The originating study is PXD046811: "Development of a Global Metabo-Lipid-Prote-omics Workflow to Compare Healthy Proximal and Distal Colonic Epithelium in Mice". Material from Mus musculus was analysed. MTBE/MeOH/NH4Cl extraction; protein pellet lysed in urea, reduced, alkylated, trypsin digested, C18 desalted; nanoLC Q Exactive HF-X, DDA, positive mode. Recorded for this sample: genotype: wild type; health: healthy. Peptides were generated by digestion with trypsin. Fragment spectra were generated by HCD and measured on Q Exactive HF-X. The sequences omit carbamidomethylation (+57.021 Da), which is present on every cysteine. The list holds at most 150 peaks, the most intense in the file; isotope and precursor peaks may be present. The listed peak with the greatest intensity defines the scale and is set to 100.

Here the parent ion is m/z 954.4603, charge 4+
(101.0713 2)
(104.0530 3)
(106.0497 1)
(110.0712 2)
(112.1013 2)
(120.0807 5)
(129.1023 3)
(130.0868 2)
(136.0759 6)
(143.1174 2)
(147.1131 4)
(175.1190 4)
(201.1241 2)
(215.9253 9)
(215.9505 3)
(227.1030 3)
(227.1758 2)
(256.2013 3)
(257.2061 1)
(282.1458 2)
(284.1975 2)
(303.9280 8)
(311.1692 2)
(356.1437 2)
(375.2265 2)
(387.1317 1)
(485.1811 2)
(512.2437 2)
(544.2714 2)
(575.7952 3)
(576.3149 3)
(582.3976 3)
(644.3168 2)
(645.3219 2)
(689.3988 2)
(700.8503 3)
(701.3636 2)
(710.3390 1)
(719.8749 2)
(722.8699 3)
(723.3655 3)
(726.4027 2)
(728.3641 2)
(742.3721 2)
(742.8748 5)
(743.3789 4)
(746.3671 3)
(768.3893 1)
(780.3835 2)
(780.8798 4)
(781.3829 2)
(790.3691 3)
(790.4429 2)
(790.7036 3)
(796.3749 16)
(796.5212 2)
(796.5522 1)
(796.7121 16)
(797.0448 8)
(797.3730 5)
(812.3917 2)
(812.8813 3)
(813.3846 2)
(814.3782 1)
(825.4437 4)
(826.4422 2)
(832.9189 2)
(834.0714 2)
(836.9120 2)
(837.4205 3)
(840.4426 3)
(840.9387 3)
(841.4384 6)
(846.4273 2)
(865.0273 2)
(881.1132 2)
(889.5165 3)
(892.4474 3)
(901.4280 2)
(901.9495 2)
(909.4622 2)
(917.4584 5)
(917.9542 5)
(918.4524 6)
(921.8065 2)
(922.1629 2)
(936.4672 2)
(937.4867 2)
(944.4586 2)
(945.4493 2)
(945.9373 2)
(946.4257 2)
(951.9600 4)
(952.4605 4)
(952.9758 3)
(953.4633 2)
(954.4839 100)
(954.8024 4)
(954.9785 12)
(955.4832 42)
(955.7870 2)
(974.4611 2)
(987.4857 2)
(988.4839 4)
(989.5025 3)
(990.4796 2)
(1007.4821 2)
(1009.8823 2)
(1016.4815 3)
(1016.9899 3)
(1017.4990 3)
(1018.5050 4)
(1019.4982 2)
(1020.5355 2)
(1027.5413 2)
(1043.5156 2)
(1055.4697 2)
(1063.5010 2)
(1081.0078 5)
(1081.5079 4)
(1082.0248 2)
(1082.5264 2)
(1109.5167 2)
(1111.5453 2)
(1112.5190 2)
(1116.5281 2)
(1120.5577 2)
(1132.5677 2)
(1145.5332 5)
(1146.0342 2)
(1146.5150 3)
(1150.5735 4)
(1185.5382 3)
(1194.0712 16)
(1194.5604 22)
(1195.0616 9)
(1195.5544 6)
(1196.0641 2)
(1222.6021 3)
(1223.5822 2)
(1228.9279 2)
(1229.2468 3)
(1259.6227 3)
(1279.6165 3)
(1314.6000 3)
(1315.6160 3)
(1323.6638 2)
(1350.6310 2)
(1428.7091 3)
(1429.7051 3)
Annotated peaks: 175.12: y1 +R | 726.40: y6 | 840.44: y7 +N | 722.87: y12 2+ | 780.38: y13 2+ +D | 836.91: y14 2+ +L | 901.43: y15 2+ +E | 951.96: y16 2+ +T | 1016.48: y17 2+ +E | 1081.01: y18 2+ +E | 1194.07: y20 2+ +PE | 796.37: y20 3+ | 834.07: y21 3+ +L | 1145.53: b11 | 1315.62: b13 +LG | 1428.71: b14 +L | 1007.48: b19 2+ | 892.45: y15-H2O 2+ | 1185.54: y20-NH3 2+ | 284.20: internal GLL | 356.14: internal PEE | 104.05: imm(M) | 110.07: imm(H) | 120.08: imm(F) | 723.37: y12 2+ M+1 | 796.71: y20 3+ M+1 | 797.04: y20 3+ M+2 | 797.37: y20 3+ M+3 | 837.42: y14 2+ M+1 | 952.46: y16 2+ M+1 | 1016.99: y17 2+ M+1 | 1017.50: y17 2+ M+2 | 1081.51: y18 2+ M+1 | 1429.71: b14 M+1
First choice: MGGEDDELKGLLGLPEEETELDNLTEFNTAHNKR [strong]
Modifications: none
Chemical formula: C161H256N44O61S
Share of listed intensity explained: 24%
Cleavages seen: 13 of 33
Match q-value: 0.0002
Protein match: Nuclear inhibitor of protein phosphatase 1 (Ppp1r8, Q8R3G1)
Protein positions: 143-176
Species: Mus musculus
Precursor neutral mass: 3813.812 Da